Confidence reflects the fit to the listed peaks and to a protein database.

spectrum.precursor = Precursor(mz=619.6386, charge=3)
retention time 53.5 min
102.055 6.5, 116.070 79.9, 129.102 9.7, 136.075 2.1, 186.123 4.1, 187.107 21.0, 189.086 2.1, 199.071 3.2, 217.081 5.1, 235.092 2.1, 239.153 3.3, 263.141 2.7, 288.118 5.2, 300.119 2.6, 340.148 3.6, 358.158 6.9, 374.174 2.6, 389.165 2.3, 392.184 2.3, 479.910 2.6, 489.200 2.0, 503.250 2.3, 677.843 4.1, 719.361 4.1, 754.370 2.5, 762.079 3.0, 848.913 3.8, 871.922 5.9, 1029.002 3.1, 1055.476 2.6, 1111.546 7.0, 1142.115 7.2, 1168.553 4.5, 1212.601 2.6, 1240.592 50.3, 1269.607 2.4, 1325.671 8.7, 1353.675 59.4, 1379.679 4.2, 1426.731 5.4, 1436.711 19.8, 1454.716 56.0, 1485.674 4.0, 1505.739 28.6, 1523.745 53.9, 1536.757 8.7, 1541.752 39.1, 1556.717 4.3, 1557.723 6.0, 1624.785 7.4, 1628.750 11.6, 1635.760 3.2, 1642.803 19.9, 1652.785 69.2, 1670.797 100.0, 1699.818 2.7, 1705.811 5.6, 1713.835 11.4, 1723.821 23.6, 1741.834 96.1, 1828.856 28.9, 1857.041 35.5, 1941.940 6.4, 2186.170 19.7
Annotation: {"116.070": "y1", "187.107": "y2", "1325.671": "y11", "186.123": "b2", "1111.546": "b10", "1240.592": "b11", "1353.675": "b12", "1454.716": "b13", "1541.752": "b14", "1670.797": "b15", "1741.834": "b16", "1436.711": "b13-H2O", "1523.745": "b14-H2O", "1652.785": "b15-H2O", "1723.821": "b16-H2O", "1212.601": "a11", "1426.731": "a13", "1642.803": "a15", "1713.835": "a16", "189.086": "internal-TS", "199.071": "internal-SE-H2O", "217.081": "internal-SE", "288.118": "internal-SEA", "389.165": "internal-TSEA", "102.055": "immonium E", "136.075": "immonium Y"}
Potential peptides:
* GKGDSSIRYFEITSEAP - confident
Mass error: -0.7 ppm
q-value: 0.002
From protein: Coronin-1A (CORO1A, Q92176)
Protein positions: 286-302
Precursor neutral mass: 1855.894 Da

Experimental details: Source organism: Bos taurus. Keep in mind that nobody digested this sample with a protease before measuring it.